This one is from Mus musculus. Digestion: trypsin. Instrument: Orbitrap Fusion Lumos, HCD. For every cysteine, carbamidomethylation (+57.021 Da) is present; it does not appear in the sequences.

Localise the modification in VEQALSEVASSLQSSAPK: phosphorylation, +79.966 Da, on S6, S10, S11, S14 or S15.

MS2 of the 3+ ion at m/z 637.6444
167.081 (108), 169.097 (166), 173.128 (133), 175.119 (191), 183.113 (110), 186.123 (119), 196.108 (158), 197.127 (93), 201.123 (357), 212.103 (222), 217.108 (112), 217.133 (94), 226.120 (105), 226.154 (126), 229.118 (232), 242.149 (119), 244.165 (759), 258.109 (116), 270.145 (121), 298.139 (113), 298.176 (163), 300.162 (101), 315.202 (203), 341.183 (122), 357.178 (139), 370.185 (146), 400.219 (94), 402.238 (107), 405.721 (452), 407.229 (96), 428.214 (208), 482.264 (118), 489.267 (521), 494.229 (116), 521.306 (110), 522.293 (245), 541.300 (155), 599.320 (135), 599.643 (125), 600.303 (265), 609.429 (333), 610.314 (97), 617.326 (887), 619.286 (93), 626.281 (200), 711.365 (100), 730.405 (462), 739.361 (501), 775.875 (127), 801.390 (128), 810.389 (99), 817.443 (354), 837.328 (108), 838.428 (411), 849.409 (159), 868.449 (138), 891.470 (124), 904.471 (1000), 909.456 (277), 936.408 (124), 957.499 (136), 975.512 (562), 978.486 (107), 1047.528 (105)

What is seen for y9 at 904.471, b8 at 936.408 and y10 at 975.512 fits S6 and does not fit S10. The signal assigned to y8 at 817.443, y9 at 904.471 and y10 at 975.512 is compatible with S6 and not with S11. What is seen for y6 at 617.326, y9 at 904.471 and y10 at 975.512 fits S6 and does not fit S14. Position of the modification: S6. Written out: VEQALS(+79.97)EVASSLQSSAPK.

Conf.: 99%
Ions assigned: 169.097 = int(AP) | 201.123 = a2 | 226.154 = y2-H2O | 229.118 = b2 | 242.149 = int(LQ) | 244.165 = y2 | 258.109 = int(EQ) | 298.176 = y3-NH3 | 300.162 = y6-H2O^2 | 315.202 = y3 | 357.178 = b3 | 400.219 = y8-H2O^2 | 402.238 = y4 | 428.214 = b4 | 489.267 = y5 | 541.300 = b5 | 599.320 = y6-H2O | 600.303 = y6-NH3 | 610.314 = b6-H3PO4 | 617.326 = y6 | 730.405 = y7 | 739.361 = b7-H3PO4 | 817.443 = y8 | 838.428 = b8-H3PO4 | 904.471 = y9 | 936.408 = b8 | 957.499 = y10-H2O | 975.512 = y10